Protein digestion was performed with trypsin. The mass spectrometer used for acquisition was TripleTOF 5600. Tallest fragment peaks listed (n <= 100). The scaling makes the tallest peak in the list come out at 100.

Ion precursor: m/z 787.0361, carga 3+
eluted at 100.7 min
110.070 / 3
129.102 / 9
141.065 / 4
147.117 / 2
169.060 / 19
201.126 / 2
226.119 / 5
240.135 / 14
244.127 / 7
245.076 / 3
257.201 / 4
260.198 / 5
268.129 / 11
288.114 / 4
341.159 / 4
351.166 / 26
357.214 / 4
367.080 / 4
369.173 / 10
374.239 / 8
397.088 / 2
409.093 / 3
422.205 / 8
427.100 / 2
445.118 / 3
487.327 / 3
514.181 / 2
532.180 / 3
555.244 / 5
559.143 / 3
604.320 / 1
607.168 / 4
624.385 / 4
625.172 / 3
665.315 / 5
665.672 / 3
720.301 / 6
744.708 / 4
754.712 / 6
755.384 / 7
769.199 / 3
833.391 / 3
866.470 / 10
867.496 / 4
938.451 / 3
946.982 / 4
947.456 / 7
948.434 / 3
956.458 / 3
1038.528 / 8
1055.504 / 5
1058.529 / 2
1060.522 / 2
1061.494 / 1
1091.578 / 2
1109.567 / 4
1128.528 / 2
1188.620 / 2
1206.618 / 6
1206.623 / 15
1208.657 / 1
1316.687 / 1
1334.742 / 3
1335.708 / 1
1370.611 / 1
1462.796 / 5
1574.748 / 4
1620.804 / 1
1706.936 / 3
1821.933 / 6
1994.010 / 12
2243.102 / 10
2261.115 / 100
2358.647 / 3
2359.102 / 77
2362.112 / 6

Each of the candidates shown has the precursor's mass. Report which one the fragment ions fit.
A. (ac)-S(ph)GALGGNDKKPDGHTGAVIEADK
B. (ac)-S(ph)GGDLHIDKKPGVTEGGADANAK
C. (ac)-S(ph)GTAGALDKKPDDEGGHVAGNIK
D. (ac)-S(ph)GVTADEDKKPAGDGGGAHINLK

The answer is D. b and y ions matched to peaks: 0 for A, 0 for B, 2 for C and 13 for D.

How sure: near certain
Fragment matches: 110.070 imm(H), 129.102 y1-H2O, 169.060 b2-H3PO4, 226.119 int PAG, 260.198 y2, 268.129 b3-H3PO4, 357.214 y3-NH3, 369.173 b4-H3PO4, 374.239 y3, 487.327 y4, 555.244 b6-H3PO4, 624.385 y5, 866.470 y9, 938.451 y19-NH3++, 946.982 y19++, 1038.528 y11, 1055.504 b10-H3PO4, 1091.578 y12-H2O, 1109.567 y12, 1188.620 y13-H2O, 1206.623 y13, 1316.687 y14-H2O, 1334.742 y14, 1462.796 y15, 1821.933 y18, 1994.010 y20, 2359.102 parent